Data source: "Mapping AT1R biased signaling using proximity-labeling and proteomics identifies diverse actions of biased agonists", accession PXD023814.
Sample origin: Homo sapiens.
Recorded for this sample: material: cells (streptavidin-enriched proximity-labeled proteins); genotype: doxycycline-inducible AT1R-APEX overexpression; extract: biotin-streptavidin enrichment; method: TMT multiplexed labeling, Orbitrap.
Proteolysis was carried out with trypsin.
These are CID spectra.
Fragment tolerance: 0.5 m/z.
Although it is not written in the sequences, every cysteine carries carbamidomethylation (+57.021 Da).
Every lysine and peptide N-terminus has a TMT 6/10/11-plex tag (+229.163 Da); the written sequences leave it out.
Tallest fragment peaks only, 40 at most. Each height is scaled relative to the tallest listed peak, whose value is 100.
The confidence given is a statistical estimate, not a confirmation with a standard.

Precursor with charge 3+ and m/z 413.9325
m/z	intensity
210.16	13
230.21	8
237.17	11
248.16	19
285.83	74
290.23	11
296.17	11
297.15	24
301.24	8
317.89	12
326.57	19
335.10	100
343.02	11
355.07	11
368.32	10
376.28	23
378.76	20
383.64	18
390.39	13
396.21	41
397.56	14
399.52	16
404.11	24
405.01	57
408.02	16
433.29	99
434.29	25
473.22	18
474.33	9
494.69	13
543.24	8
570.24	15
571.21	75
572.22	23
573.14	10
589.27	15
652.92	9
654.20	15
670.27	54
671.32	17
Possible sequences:
1. VLEVHGK - uncertain
2. VIEVHGK - uncertain
Mass alone cannot separate the I and L versions.
What each peak is for the first candidate: y3++ (285.83), a1 (301.24), y4++ (335.10), y1 (376.28), b5++ (404.11), precursor-H2O+++ (408.02), y2 (433.29), y2 isotope (434.29), a3 (543.24), y3 (570.24), b3 (571.21), b3 isotope (572.22), b4 (670.27), b4 isotope (671.32)